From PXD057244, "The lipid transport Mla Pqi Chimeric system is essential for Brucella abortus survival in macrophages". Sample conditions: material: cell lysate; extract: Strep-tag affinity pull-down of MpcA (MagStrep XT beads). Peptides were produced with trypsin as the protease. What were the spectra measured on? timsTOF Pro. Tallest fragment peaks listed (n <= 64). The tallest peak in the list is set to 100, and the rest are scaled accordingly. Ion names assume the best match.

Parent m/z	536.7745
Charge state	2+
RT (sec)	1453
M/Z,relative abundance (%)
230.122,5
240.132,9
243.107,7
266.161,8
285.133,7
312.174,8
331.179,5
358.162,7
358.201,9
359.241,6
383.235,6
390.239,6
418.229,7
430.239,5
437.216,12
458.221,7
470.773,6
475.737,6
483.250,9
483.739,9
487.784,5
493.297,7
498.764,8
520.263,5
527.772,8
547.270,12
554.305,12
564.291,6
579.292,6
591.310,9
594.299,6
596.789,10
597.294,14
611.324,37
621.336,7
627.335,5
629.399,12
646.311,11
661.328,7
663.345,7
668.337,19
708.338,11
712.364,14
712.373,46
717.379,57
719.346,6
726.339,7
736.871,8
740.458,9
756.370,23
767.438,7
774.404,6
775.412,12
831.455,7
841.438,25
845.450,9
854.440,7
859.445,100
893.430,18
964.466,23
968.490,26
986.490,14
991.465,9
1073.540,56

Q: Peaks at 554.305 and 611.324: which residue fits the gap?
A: A residue mass of 57.021, that of glycine (G), matches the observed gap of 57.019.

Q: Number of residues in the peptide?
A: It contains 9 residues.

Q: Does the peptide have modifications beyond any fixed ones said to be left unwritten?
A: None to report.

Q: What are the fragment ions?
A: y2 +HR 312.174, y4 +LE 554.305, y5 +G 611.324, y6 +T 712.373, y7 +F 859.445, y5-NH3 594.299, y7-H2O 841.438, precursor-H2O²⁺ 527.772, int(GLEH) 437.216

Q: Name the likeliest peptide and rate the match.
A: NVFTGLEHR (very likely, 90%)
Looks chimeric with: HFGITAEHAVEAAEK/3 at m/z 537.27, with b2 285.133, y4 418.229, y5 547.270, y7 717.379, b7 756.370, y8 854.440, b8 893.430, b9 964.466